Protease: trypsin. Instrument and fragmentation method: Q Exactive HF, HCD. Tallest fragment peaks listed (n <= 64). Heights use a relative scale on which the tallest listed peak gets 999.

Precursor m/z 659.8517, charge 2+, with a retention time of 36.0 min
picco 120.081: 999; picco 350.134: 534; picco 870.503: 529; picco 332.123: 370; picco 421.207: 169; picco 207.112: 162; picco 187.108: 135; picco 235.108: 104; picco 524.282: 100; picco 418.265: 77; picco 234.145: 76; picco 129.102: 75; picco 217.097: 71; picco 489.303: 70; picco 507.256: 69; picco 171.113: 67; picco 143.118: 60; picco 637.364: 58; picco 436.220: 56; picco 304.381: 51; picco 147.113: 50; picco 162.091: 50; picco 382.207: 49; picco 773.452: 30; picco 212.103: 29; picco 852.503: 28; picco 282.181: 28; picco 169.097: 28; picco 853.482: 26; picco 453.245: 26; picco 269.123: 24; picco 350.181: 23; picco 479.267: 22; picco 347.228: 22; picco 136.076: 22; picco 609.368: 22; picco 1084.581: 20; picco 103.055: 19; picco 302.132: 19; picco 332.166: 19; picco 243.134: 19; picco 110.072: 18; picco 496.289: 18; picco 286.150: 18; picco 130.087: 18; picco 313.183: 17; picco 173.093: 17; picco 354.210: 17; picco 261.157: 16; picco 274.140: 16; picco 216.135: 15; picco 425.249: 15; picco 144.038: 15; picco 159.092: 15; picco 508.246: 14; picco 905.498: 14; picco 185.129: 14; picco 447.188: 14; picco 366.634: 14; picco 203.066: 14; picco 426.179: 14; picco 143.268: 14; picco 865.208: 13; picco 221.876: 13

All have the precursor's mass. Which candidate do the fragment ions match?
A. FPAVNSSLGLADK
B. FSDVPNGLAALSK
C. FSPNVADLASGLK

Option B. Matching the b and y ions to the spectrum gives 1 for A, 9 for B and 4 for C.

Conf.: very strong, 99%
Peaks accounted for: 120.081 immonium F, 350.134 b3, 870.503 y9, 332.123 b3-H2O, 207.112 a2, 235.108 b2, 524.282 internal PNGLAA, 418.265 y4, 234.145 y2, 129.102 y1-H2O, 217.097 b2-H2O, 489.303 y5, 171.113 internal GL, 143.118 internal GL-CO, 147.113 y1, 382.207 internal PNGL, 773.452 y8, 212.103 internal PN, 853.482 y9-NH3, 453.245 internal PNGLA, 269.123 internal PNG, 347.228 y3, 302.132 internal SDV, 130.087 y1-NH3, 216.135 y2-H2O, 185.129 internal LA, 203.066 internal SD